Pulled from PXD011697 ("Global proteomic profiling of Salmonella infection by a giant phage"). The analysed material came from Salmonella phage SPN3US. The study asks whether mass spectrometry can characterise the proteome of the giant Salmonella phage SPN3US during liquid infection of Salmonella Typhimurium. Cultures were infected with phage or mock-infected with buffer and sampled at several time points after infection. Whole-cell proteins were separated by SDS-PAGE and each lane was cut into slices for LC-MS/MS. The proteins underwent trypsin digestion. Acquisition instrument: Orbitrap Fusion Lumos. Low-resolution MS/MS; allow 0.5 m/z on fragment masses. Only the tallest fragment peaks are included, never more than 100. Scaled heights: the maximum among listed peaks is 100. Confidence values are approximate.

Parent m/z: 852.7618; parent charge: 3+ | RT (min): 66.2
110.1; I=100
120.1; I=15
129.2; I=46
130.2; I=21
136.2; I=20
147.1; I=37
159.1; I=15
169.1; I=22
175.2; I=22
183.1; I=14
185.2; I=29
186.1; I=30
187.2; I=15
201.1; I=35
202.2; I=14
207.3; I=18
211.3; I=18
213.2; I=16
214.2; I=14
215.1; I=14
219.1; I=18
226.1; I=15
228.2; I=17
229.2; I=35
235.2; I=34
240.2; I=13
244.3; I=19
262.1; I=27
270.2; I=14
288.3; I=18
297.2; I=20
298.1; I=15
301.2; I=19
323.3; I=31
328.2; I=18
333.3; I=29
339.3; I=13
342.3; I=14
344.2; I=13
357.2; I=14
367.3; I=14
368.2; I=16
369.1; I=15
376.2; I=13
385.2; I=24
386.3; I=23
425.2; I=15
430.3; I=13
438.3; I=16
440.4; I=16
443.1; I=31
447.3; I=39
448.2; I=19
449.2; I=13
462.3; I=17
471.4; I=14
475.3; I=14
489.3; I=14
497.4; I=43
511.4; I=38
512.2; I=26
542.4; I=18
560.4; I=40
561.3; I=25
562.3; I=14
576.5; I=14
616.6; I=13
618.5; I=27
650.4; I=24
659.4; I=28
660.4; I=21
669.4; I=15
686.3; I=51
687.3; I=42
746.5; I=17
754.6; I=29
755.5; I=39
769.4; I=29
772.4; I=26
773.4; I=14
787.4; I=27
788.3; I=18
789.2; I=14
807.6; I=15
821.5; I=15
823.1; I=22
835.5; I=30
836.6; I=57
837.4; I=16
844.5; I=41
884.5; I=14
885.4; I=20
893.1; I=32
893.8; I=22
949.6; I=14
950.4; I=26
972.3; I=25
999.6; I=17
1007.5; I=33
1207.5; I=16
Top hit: HK[Carbamidomethyl]AEYTPHVDTGDYIIVLNADK - 65%; or H[Carbamidomethyl]KAEYTPHVDTGDYIIVLNADK - 10%
Localization is not certain.
Assigned peaks, taking the likeliest candidate: 147.1 [y1]; 262.1 [y2]; 333.3 [y3]; 447.3 [y4]; 560.4 [y5]; 659.4 [y6]; 772.4 [y7]; 323.3 [b2]; 686.3 [b5]; 787.4 [b6]; 884.5 [b7]; 511.4 [b8^2]; 836.6 [b14^2]; 893.1 [b15^2]; 949.6 [b16^2]; 129.2 [y1-H2O]; 430.3 [y4-NH3]; 542.4 [y5-H2O]; 376.2 [b3-H2O]; 769.4 [b6-H2O]; 110.1 [Imm-H]; 136.2 [Imm-Y]; 773.4 [y7 M+1]; 788.3 [b6 M+1]